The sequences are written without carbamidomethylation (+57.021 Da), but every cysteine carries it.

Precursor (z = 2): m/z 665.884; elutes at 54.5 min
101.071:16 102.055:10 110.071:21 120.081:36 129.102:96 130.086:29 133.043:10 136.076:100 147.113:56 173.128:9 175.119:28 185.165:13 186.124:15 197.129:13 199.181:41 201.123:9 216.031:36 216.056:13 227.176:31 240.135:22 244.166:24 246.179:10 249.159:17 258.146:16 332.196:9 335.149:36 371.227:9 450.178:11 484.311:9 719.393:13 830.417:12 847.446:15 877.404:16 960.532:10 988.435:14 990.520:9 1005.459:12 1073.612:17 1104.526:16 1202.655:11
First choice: KELIQSLDSAVK
Confidence: very high
PTMs: none
Molecular formula: C58H103N15O20
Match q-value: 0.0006
Precursor neutral mass: 1329.753 Da
Residues whose order the peaks leave open: S6-A10
Assigned peaks:
| m/z | ion |
|---|---|
| 129.102 | y1-H2O |
| 147.113 | y1 |
| 130.086 | y1-NH3 |
| 240.135 | b2-H2O |
| 1073.612 | y10 |
| 101.071 | immonium Q |
| 258.146 | b2 |
| 847.446 | y8 |
| 719.393 | y7 |
| 830.417 | y8-NH3 |
| 1202.655 | y11 |
| 246.179 | y2 |
| 960.532 | y9 |
| 102.055 | immonium E |
| 371.227 | b3 |
| 484.311 | b4 |

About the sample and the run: The proteins underwent trypsin digestion. The peptide ions were fragmented by HCD; the mass spectrometer was Q Exactive HF-X.